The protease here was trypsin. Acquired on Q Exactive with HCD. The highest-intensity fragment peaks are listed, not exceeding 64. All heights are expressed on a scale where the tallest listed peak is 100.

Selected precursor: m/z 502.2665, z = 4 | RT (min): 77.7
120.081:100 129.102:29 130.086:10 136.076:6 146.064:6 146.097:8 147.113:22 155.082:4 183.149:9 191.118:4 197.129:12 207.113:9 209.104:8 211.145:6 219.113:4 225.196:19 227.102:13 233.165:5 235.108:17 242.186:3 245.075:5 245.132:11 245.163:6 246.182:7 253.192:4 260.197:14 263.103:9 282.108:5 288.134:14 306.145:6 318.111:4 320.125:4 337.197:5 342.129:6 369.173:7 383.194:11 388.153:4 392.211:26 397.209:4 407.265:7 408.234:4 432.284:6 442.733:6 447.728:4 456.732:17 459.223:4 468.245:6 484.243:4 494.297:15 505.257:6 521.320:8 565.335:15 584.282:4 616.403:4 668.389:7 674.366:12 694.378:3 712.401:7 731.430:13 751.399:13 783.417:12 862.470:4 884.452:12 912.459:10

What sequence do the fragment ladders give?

The precursor, m/z 502.2665 with charge state 4+, has neutral mass 2005.037 Da.

y series, read from the C-terminus, starting from water plus a proton (19.018):
y1 147.113: +128.095 = K
y2 260.197: +113.084 = L/I
y3 407.265: +147.068 = F
y4 494.297: +87.032 = S
y5 565.335: +71.038 = A
y6 712.401: +147.066 = F
y8 884.452: +172.051 = a gap (could be D + G, in either order)
From the end of the y ladder to the whole peptide (MH+): 1121.59 = a gap (residues unknown)

b-ion ladder, read starting at the N-terminus, from a single proton (1.007):
b ion 337.197: +336.190 = a gap (residues unknown)
b ion 408.234: +71.037 = A
b ion 521.320: +113.086 = L/I
b ion 668.389: +147.069 = F
b ion 783.417: +115.028 = D
b ion 912.459: +129.042 = E

Across the two ladders, b 912.459 to the complement of y 884.452: 210.14 = a gap (could be L/I + P, in either order)

Sequence with mass gaps: [336.190]ALFDE[210.14][172.051]FASFLK. Any L could be I.

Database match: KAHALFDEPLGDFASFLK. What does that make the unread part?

336.190 = KAH (calculated 336.191)
210.14 = PL (calculated 210.137)
172.051 = GD (calculated 172.048)
Its calculated mass is 2005.031 Da, and the precursor gives 2005.037.

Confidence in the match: 0.99
Ion assignments: 120.08 is F immonium; 129.10 is y1-H2O; 130.09 is y1-NH3; 147.11 is y1; 183.15 is int PL-CO; 191.12 is int FA-CO; 207.11 is int SF-CO; 209.10 is int AH; 211.15 is int PL; 219.11 is int FA; 227.10 is int EP; 235.11 is int SF; 242.19 is y2-H2O; 245.08 is int DE; 260.20 is y2; 263.10 is int FD; 288.13 is int FAS-H2O; 306.15 is int FAS; 320.13 is int GDF; 337.20 is b3; 342.13 is int DEP; 383.19 is int PLGD; 392.21 is b7++; 397.21 is int EPLG; 407.27 is y3; 408.23 is b4; 442.73 is y8++; 447.73 is b8-H2O++; 456.73 is b8++; 494.30 is y4; 505.26 is b9++; 521.32 is b5; 565.34 is y5; 668.39 is b6; 712.40 is y6; 783.42 is b7; 884.45 is y8; 912.46 is b8